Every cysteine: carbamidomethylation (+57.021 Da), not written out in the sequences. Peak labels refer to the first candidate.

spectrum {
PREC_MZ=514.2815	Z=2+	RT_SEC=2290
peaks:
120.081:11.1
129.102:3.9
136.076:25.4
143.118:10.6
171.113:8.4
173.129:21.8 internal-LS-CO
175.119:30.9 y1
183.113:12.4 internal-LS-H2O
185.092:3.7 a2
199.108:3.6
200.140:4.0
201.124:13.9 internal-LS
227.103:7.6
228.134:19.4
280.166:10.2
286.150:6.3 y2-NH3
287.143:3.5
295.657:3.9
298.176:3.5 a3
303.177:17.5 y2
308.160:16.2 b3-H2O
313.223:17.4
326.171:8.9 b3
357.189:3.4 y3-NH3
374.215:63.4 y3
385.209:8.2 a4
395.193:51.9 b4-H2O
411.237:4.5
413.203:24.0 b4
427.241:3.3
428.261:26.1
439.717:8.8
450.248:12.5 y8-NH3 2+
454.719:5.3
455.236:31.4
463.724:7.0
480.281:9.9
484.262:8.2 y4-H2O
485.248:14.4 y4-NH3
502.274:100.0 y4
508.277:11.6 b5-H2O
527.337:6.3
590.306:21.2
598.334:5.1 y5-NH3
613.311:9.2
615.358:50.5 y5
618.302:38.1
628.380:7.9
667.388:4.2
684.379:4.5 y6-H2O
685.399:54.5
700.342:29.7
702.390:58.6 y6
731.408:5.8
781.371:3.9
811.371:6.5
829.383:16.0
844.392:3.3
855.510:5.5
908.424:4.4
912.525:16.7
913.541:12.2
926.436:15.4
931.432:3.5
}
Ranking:
  [Gln->pyro-Glu]-QTLSLQAQR, probability 99%
PTMs: cyclisation to pyroglutamate on the N-terminus | Precursor error: +2.6 ppm | Intensity explained: 53% | Organism: Homo sapiens | Precursor neutral mass: 1026.548 Da | Residues whose order the peaks leave open: Q1-L3
Likely interfering peptide: RPSNYPESYFQR [z=3] - b4 455.236, y4 613.311, b5 618.302, y5 700.342, y6 829.383, b7 844.392, y7 926.436, b8 931.432

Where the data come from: Source organism: Homo sapiens. The enzyme used for digestion was trypsin. Peptide fragmentation: HCD.